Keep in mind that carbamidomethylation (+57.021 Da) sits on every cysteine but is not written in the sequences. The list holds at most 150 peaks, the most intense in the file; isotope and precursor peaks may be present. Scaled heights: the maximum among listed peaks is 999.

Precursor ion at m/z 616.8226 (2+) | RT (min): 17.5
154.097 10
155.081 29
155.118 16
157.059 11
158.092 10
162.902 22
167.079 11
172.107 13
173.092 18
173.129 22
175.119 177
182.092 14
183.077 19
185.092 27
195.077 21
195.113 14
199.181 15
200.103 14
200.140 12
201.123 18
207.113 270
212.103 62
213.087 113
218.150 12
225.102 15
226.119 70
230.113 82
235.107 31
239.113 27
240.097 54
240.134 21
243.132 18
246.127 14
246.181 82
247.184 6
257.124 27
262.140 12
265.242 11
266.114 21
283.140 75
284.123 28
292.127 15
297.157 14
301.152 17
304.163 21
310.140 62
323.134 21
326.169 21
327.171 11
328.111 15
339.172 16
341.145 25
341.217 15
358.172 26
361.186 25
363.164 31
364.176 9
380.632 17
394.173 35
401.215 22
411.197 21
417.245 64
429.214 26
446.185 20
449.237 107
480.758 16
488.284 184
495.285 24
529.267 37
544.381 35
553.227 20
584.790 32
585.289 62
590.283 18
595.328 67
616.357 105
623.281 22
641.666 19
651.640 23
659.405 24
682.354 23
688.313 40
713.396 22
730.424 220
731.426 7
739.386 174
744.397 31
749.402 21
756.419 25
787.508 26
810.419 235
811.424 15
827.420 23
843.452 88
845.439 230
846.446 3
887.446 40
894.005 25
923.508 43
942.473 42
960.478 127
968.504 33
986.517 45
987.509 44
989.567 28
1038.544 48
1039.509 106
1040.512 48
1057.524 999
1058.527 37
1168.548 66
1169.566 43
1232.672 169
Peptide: PPDIAGSPSHVR (0.99)
PTMs: none; Share of listed intensity explained: 15%; Cleavages seen: 6 of 11; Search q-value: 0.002; Neutral mass: 1231.631 Da; Peptide ends: one end was not made by the enzyme; Order not shown by the fragments: G6-S7, P8-V11
Fragment matches:
158.092	y1-NH3
175.119	y1
195.113	b2
292.127	b3-H2O
310.140	b3
361.186	y7-H2O++
595.328	y5
739.386	y7
810.419	y8
811.424	y8 iso1
923.508	y9
1038.544	y10

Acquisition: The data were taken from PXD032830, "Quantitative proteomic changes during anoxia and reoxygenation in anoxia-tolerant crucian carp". Sample details: organism: Carassius carassius. Protease used: trypsin. Note that the instrument was Q Exactive.